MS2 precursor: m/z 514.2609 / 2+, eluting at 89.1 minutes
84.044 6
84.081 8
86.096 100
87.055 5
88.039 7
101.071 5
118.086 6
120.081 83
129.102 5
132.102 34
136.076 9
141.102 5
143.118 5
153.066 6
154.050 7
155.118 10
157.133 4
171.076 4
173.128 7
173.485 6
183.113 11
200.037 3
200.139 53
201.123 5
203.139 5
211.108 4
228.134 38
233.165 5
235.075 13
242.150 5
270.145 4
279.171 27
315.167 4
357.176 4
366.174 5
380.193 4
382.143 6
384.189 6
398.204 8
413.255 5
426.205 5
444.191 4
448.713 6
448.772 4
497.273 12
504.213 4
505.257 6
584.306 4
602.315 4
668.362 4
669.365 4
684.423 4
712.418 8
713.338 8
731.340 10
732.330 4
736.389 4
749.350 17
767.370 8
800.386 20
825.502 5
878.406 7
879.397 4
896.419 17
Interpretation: NLSTVSM[Oxidation]FL
Confidence in the match: 99%
Molecular formula: C45H74N10O15S
Theoretical neutral mass: 1026.5056 Da
Share of listed intensity explained: 72%
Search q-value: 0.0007
Protein's organism: Homo sapiens
Annotation: 86.10: imm. L/I, 120.08: imm. F, 200.14: a2, 228.13: b2, 132.10: y1, 279.17: y2, 800.39: y7, 896.42: b8, 749.35: b7, 235.08: int(SM[Oxidation]), 497.27: b5-18, 183.11: int(LS-18), 731.34: b7-18, 398.20: b4-18, 173.13: int(LS-28), 878.41: b8-18, 505.26: p-18(2+), 382.14: int(SM[Oxidation]F), 87.06: a1, 201.12: int(LS), 426.21: y3, 315.17: b3, 602.32: b6, 584.31: b6-18, 736.39: y7-64, 732.33: b7-17, 879.40: b8-17, 211.11: b2-17

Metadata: Species of origin: Homo sapiens. The spectra come from peptides that were not subjected to protease digestion. Precursors were fragmented using HCD; instrument: Orbitrap Fusion.